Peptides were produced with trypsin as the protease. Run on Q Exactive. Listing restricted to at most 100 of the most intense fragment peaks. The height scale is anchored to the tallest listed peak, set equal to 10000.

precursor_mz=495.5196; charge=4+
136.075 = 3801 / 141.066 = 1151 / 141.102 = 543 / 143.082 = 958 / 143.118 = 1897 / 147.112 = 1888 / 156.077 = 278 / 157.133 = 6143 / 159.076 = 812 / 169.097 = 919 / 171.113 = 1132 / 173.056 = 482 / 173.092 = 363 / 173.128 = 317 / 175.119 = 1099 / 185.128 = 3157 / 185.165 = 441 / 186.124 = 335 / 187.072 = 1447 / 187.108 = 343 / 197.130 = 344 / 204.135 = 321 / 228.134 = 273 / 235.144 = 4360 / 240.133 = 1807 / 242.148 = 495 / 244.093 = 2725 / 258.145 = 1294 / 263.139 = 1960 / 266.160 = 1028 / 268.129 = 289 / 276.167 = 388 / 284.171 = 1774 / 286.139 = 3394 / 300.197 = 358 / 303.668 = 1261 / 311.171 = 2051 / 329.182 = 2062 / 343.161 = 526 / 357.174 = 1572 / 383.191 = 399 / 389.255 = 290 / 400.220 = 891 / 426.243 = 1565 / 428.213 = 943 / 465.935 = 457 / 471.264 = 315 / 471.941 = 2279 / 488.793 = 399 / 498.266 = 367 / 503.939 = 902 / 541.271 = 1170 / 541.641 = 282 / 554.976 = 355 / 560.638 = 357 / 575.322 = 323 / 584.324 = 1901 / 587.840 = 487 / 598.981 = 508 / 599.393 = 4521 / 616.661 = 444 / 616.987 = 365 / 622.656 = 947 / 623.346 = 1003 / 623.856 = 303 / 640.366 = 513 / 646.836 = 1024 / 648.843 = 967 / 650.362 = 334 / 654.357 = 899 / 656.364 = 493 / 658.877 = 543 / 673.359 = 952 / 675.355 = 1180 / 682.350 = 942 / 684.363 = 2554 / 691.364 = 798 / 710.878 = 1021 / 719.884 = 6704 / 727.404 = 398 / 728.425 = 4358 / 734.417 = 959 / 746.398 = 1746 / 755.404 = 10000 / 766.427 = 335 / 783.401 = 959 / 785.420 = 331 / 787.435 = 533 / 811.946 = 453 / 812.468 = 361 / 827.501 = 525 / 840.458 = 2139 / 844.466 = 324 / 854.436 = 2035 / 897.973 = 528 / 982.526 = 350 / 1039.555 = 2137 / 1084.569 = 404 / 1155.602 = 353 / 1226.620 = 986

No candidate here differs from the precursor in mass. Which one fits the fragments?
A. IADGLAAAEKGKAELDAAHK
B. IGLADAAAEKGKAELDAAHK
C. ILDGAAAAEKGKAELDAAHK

A
b and y ion matches: 24 for A, 17 for B and 16 for C.

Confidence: 0.99
What each peak is:
| m/z | ion |
|---|---|
| 143.08 | AA internal |
| 143.12 | GL-CO internal |
| 147.11 | y_1 |
| 157.13 | a_2 |
| 159.08 | AD-CO internal |
| 171.11 | GL internal |
| 173.06 | DG internal |
| 185.13 | b_2 |
| 186.12 | KG internal |
| 187.07 | AD internal |
| 240.13 | EK-H2O internal |
| 242.15 | GLA internal |
| 244.09 | ADG internal |
| 258.15 | EK internal |
| 266.16 | y_2-H2O |
| 284.17 | y_2 |
| 286.14 | DGL internal |
| 329.18 | a_4 |
| 343.16 | AAAE internal |
| 357.17 | b_4 |
| 383.19 | y_7-H2O^2 |
| 400.22 | AAEK internal |
| 426.24 | y_4 |
| 503.94 | y_15^3 |
| 541.27 | y_5 |
| 541.64 | y_16^3 |
| 560.64 | y_17^3 |
| 575.32 | y_11-H2O^2 |
| 584.32 | y_11^2 |
| 598.98 | y_18^3 |
| 622.66 | y_19^3 |
| 648.84 | y_12^2 |
| 654.36 | y_6 |
| 675.36 | y_13-H2O^2 |
| 684.36 | y_13^2 |
| 710.88 | y_14-H2O^2 |
| 719.88 | b_15^2 |
| 746.40 | y_15-H2O^2 |
| 755.40 | y_15^2 |
| 783.40 | y_7 |
| 811.95 | y_16^2 |
| 840.46 | y_17^2 |
| 854.44 | y_8 |
| 897.97 | y_18^2 |
| 982.53 | y_9 |
| 1039.56 | y_10 |